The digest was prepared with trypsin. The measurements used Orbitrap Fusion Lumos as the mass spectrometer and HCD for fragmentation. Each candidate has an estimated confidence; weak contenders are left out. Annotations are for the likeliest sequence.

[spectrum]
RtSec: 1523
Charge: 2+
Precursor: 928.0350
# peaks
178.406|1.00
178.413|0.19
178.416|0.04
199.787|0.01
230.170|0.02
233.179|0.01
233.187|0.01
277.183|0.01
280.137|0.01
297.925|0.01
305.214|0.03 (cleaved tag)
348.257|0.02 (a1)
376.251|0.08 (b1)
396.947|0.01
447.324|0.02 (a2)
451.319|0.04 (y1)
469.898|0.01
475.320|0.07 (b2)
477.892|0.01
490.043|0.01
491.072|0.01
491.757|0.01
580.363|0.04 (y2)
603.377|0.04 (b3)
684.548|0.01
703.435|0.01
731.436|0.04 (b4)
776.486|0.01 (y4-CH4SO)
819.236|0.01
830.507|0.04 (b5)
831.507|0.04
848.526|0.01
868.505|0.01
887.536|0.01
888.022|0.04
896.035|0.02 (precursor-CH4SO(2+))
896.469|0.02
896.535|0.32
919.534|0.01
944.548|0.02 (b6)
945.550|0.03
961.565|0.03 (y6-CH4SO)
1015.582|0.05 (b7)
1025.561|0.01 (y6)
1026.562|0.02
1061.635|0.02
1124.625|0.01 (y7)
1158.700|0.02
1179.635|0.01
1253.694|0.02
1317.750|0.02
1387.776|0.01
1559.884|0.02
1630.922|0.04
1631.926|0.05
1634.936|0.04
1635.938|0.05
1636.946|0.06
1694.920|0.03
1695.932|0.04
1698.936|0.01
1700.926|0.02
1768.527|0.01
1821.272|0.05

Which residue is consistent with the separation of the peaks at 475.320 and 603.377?
Gap 128.057: glutamine (Q), residue mass 128.059.

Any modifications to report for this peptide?
Yes: a TMTpro tag on the N-terminus, oxidation on M8 and a TMTpro tag on K11.

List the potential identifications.
[TMTpro]-AVQQVNAM[Oxidation]IEK[TMTpro]
ID confidence: 99%
Runners-up: -

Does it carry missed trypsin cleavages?
No missed sites.

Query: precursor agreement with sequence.
Referenced to the computed m/z of 928.0338, the error is +1.3 ppm.

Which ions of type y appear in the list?
y1, y2, y6 and y7.